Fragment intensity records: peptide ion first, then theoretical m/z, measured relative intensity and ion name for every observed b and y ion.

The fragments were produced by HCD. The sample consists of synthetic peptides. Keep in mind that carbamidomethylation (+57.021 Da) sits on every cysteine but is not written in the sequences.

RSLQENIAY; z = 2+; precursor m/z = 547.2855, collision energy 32
* [182.081]=50 [y1]
* [243.145]=4 [b4^2]
* [253.118]=24 [y2]
* [307.666]=5 [b5^2]
* [357.224]=7 [b3]
* [364.688]=11 [b6^2]
* [421.230]=10 [b7^2]
* [485.283]=21 [b4]
* [614.326]=22 [b5]
* [728.369]=100 [b6]
* [841.453]=41 [b7]
* [912.490]=30 [b8]

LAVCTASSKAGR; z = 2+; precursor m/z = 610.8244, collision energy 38
* [175.119]=39 [y1]
* [185.128]=67 [b2]
* [232.140]=9 [y2]
* [284.197]=10 [b3]
* [303.172]=15 [y6^2]
* [303.178]=15 [y3]
* [389.214]=7 [y8^2]
* [431.272]=8 [y4]
* [469.230]=48 [y9^2]
* [518.305]=10 [y5]
* [518.764]=15 [y10^2]
* [554.282]=13 [y11^2]
* [605.337]=38 [y6]
* [676.374]=54 [y7]
* [777.421]=85 [y8]
* [937.452]=100 [y9]
* [1036.520]=26 [y10]

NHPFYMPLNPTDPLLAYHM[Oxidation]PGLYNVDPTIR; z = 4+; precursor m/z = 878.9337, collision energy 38
* [175.119]=9 [y1]
* [252.109]=31 [b2]
* [288.203]=3 [y2]
* [349.162]=3 [b3]
* [395.671]=1 [b6^2]
* [444.197]=3 [b7^2]
* [486.303]=100 [y4]
* [496.230]=6 [b4]
* [601.330]=7 [y5]
* [622.835]=2 [y11^2]
* [659.294]=26 [b5]
* [696.353]=2 [y12^2]
* [700.399]=3 [y6]
* [790.334]=41 [b6]
* [814.442]=7 [y7]
* [881.933]=2 [y15^2]
* [887.387]=2 [b7]
* [911.453]=2 [b16^2]
* [938.475]=1 [y16^2]
* [977.505]=6 [y8]
* [1000.471]=8 [b8]
* [1043.543]=5 [y18^2]
* [1090.589]=2 [y9]
* [1114.514]=6 [b9]
* [1147.611]=2 [y10]
* [1244.663]=33 [y11]
* [1391.699]=4 [y12]
* [1528.758]=2 [y13]
* [1699.839]=2 [y29^2]

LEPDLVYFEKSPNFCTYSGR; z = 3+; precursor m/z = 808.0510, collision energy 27
* [175.119]=2 [y1]
* [243.134]=46 [b2]
* [319.172]=6 [y3]
* [445.695]=2 [y7^2]
* [455.214]=2 [b4]
* [482.236]=7 [y4]
* [551.243]=15 [y9^2]
* [568.298]=9 [b5]
* [583.283]=11 [y5]
* [594.759]=6 [y10^2]
* [658.806]=15 [y11^2]
* [667.366]=6 [b6]
* [723.328]=17 [y12^2]
* [743.314]=16 [y6]
* [796.862]=36 [y13^2]
* [830.429]=2 [b7]
* [878.393]=100 [y14^2]
* [890.383]=7 [y7]
* [927.928]=36 [y15^2]
* [984.470]=23 [y16^2]
* [1004.425]=3 [y8]
* [1041.983]=12 [y17^2]
* [1090.510]=76 [y18^2]
* [1101.478]=28 [y9]
* [1155.031]=2 [y19^2]
* [1188.510]=22 [y10]
* [1316.605]=5 [y11]
* [1321.667]=2 [b11]
* [1445.648]=4 [y12]
* [1592.716]=2 [y13]

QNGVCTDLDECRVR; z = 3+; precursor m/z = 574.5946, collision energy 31
* [175.119]=21 [y1]
* [243.109]=3 [b2]
* [295.663]=3 [y4^2]
* [360.185]=18 [y5^2]
* [474.240]=36 [y7^2]
* [531.753]=13 [y8^2]
* [582.277]=32 [y9^2]
* [662.293]=100 [y10^2]
* [711.827]=5 [y11^2]
* [740.338]=41 [y12^2]
* [797.359]=17 [y13^2]

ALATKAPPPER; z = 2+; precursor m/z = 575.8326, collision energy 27
* [175.119]=5 [y1]
* [185.128]=7 [b2]
* [256.166]=7 [b3]
* [298.164]=1 [y5^2]
* [327.203]=1 [b7^2]
* [357.213]=14 [b4]
* [397.730]=6 [y7^2]
* [401.214]=1 [y3]
* [424.255]=1 [b9^2]
* [448.253]=9 [y8^2]
* [483.772]=18 [y9^2]
* [485.308]=10 [b5]
* [498.267]=5 [y4]
* [540.314]=4 [y10^2]
* [556.345]=42 [b6]
* [595.320]=100 [y5]
* [653.398]=2 [b7]
* [666.357]=50 [y6]
* [750.451]=1 [b8]
* [794.452]=13 [y7]
* [895.500]=7 [y8]
* [966.537]=5 [y9]
* [976.546]=2 [b10]

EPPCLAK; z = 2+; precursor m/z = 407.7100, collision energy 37
* [147.113]=57 [y1]
* [218.150]=65 [y2]
* [227.103]=5 [b2]
* [294.662]=16 [y5^2]
* [331.234]=49 [y3]
* [343.189]=13 [y6^2]
* [491.265]=56 [y4]
* [588.317]=100 [y5]
* [685.370]=2 [y6]

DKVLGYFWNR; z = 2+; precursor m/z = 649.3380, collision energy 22
* [175.119]=5 [y1]
* [244.129]=53 [b2]
* [289.162]=6 [y2]
* [343.198]=59 [b3]
* [456.282]=50 [b4]
* [475.241]=10 [y3]
* [513.303]=11 [b5]
* [527.777]=2 [y8^2]
* [591.825]=31 [y9^2]
* [622.310]=23 [y4]
* [676.366]=14 [b6]
* [785.373]=19 [y5]
* [823.435]=7 [b7]
* [842.394]=98 [y6]
* [955.478]=100 [y7]
* [1009.514]=2 [b8]
* [1054.547]=58 [y8]
* [1123.557]=2 [b9]

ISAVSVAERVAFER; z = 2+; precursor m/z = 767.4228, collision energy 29
* [175.119]=100 [y1]
* [201.123]=18 [b2]
* [272.160]=26 [b3]
* [371.229]=14 [b4]
* [451.230]=4 [y3]
* [489.262]=4 [y8^2]
* [522.267]=5 [y4]
* [582.312]=4 [y10^2]
* [621.336]=18 [y5]
* [628.366]=3 [b7]
* [667.365]=11 [y12^2]
* [710.881]=4 [y13^2]
* [757.409]=3 [b8]
* [777.437]=20 [y6]
* [913.510]=5 [b9]
* [1083.616]=13 [b11]
* [1230.684]=5 [b12]
* [1359.727]=52 [b13]